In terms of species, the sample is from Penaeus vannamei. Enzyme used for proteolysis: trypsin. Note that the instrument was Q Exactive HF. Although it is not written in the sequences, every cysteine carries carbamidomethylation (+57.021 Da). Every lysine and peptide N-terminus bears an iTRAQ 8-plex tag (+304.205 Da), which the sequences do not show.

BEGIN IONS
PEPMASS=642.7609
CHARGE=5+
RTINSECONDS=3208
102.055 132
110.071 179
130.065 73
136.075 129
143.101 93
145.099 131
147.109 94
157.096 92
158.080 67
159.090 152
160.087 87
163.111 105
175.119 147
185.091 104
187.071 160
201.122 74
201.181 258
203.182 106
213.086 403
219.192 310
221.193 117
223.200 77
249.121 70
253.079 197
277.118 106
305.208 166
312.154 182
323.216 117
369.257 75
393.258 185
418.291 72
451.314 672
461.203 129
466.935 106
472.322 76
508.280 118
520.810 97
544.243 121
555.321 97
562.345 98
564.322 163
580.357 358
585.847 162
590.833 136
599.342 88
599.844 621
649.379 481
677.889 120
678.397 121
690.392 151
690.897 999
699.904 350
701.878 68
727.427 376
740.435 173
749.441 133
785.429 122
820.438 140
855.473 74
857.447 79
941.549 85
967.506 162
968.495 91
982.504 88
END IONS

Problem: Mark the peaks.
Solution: 102.055 [Imm-E], 157.096 [int(PS-CO)], 185.091 [int(PS)], 201.122 [int(VT)], 213.086 [int(PD)], 249.121 [int(FE-CO)], 277.118 [int(FE)], 305.208 [intact tag], 312.154 [int(VPD)], 369.257 [b1 2+], 451.314 [y1], 461.203 [int(PSFE)], 520.810 [b4 2+], 555.321 [b5-H2O 2+], 562.345 [y2-H2O], 564.322 [b5 2+], 580.357 [y2], 590.833 [b6-H2O 2+], 599.844 [b6 2+], 649.379 [b7 2+], 690.897 [b8-H2O 2+], 699.904 [b8 2+], 727.427 [y3], 740.435 [b9-H2O 2+], 749.441 [b9 2+], 855.473 [b11 2+], 941.549 [y5]

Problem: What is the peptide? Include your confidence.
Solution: KSSESAVTVPDVPSFETLFEK
Confidence: 99%